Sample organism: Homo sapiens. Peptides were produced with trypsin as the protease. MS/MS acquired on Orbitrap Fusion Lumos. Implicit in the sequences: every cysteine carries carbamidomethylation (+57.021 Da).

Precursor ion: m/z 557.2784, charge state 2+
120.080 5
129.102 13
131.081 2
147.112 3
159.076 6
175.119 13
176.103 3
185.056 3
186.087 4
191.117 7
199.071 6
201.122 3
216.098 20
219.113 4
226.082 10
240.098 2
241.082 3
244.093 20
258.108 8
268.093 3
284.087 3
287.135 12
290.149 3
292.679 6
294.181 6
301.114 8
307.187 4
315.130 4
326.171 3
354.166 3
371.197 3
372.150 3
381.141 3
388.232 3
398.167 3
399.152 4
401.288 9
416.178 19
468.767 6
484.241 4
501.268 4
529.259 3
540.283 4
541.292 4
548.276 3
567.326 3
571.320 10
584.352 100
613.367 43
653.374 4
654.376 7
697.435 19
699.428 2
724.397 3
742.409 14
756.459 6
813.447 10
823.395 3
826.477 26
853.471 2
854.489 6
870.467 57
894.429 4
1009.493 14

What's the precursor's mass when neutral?
The calculation (m/z − 1.00728) × 2 returns 1112.542 Da.

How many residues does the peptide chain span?
Residues: 10.

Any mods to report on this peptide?
No modifications to list.

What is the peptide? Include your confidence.
NEGAEPDLIR (confidence 99%)

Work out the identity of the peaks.
870.467 y8; 613.367 y5; 216.098 a2; 244.093 b2; 742.409 y6; 175.119 y1; 813.447 y7; 226.082 b2-H2O; 401.288 y3; 301.114 b3; 258.108 int EGA; 307.187 y5²⁺; 724.397 y6-H2O; 548.276 p-H2O²⁺; 284.087 b3-NH3; 326.171 int PDL; 372.150 b4; 240.098 int EGA-H2O
Probably co-isolated: TGQEIPVNVR, 2+, precursor 556.80. Ions: 159.076 b2; 287.135 b3; 388.232 y3; 416.178 b4; 529.259 b5; 584.352 y5; 697.435 y6; 826.477 y7